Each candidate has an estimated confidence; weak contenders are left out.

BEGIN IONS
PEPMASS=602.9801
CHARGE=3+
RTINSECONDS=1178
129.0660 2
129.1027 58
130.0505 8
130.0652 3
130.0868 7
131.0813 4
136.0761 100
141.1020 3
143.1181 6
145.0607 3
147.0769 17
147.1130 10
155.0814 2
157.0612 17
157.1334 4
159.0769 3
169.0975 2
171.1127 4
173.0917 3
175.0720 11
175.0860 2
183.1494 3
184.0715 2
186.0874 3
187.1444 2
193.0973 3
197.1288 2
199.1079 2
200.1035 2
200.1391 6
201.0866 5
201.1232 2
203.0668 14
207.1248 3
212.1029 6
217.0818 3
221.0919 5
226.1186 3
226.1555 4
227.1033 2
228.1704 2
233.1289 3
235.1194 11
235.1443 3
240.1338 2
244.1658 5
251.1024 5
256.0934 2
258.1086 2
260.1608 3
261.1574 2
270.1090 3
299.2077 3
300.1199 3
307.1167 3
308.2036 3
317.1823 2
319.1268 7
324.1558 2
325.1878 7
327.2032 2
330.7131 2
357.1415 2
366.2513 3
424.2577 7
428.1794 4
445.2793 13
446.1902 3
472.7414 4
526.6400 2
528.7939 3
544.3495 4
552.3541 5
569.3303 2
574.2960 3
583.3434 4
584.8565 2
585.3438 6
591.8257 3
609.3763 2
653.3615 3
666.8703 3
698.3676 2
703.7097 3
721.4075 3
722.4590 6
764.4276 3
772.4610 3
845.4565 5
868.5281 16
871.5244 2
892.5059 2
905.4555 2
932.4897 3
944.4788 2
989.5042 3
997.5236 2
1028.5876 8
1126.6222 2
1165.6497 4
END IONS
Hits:
#1 SDYGTDTAKPNLVKGLQ (high)
PTMs: none
Theoretical neutral mass: 1805.9159 Da
Precursor error: +1.4 ppm
Cleavages seen: 9 of 16
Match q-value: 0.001
Source protein: Uncharacterized protein (NITMOv2_1768, A0A0K2GB67)
Protein's organism: Nitrospira moscoviensis
Precursor neutral mass: 1805.918 Da
Labelled peaks: 147.0769 = y1 | 260.1608 = y2 | 317.1823 = y3 | 445.2793 = y4 | 544.3495 = y5 | 868.5281 = y8 | 584.8565 = y11^2 | 721.4075 = y14^2 | 203.0668 = b2 | 129.0660 = y1-H2O | 130.0505 = y1-NH3 | 175.0720 = a2 | 299.2077 = int KGL | 325.1878 = int PNL | 327.2032 = int NLV | 424.2577 = int PNLV | 552.3541 = int PNLVK | 609.3763 = int PNLVKG | 136.0761 = imm(Y)

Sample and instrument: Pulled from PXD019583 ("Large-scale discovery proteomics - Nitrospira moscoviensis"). Sample species: Nitrospira moscoviensis. Conditions of this sample: strain: M-1; genome: NZ_CP011801.1; material: cells; medium: NOB mineral salts medium with nitrite; setting: membrane bioreactor, steady state; extract: membrane protein fraction (DDM solubilised). The proteins were cleaved with trypsin. Instrument = Q Exactive.